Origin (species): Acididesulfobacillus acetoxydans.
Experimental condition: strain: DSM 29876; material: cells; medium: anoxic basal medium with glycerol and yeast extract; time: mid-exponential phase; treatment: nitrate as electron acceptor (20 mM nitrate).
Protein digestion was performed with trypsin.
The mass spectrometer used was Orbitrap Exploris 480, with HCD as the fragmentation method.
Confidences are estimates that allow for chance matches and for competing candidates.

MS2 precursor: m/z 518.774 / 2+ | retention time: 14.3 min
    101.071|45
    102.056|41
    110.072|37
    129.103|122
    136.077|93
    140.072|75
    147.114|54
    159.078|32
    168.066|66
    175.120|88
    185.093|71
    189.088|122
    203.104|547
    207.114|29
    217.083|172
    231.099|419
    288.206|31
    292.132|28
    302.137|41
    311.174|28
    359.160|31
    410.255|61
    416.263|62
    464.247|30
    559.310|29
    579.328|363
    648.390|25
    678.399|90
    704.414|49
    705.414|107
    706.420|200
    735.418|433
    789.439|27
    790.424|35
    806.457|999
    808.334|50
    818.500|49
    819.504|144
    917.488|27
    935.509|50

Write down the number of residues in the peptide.
Length: 9 residues.

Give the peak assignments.
y1 +R at 175.120 | y2 +I at 288.206 | y3 +Q at 416.263 | y4 +Y at 579.328 | y5 +V at 678.399 | y6 +G at 735.418 | y7 +A at 806.457 | y8 +E at 935.509 | b2 +TE at 231.099 | b3 +A at 302.137 | b4 +G at 359.160 | y7-NH3 at 789.439 | y8-H2O at 917.488 | a2 at 203.104 | internal YQ at 292.132 | imm(Q) at 101.071 | imm(E) at 102.056 | imm(Y) at 136.077

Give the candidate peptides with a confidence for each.
TEAGVYQIR (90%)